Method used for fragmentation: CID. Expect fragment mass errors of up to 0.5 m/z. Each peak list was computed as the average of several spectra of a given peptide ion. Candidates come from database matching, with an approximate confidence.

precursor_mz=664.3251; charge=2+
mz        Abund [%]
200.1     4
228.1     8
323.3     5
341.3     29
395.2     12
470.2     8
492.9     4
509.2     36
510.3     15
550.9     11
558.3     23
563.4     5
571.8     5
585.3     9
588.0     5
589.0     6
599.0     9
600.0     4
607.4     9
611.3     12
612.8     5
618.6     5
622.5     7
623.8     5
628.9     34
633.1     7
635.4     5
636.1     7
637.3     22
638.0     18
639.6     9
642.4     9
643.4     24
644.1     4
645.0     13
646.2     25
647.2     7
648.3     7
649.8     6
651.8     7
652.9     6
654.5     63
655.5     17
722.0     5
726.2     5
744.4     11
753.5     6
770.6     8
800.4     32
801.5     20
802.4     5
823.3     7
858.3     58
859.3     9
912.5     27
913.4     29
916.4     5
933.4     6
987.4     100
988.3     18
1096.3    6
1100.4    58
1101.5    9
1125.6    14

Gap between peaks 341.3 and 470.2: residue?
Here the gap is 128.9, a match for glutamate (E) with its residue mass of 129.0.

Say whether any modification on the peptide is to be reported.
No.

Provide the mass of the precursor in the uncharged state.
The m/z less the proton mass (1.00728), all multiplied by 2, is 1326.636 Da.

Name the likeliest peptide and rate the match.
NLIEGGWYYGR
ID confidence: 99%

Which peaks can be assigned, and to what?
987.4: y8, 1100.4: y9, 858.3: y7, 509.2: b5-H2O, 341.3: b3, 558.3: y4, 988.3: y8 isotope, 395.2: y3, 550.9: y9++, 744.4: y5, 607.4: y10++, 1101.5: y9 isotope, 859.3: y7 isotope, 228.1: b2, 470.2: b4, 933.4: b8, 753.5: b7-NH3, 323.3: b3-H2O, 916.4: b8-NH3, 200.1: a2

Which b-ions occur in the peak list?
b2, b3, b4 and b8.

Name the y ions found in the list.
y3, y4, y5, y7, y8, y9 and y10.

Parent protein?
Inositol-pentakisphosphate 2-kinase (ipk1, Q9USK0), residues 616 to 626.

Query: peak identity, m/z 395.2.
What appears at m/z 395.2 is y3, namely the last 3 residues (YGR), charge 1+.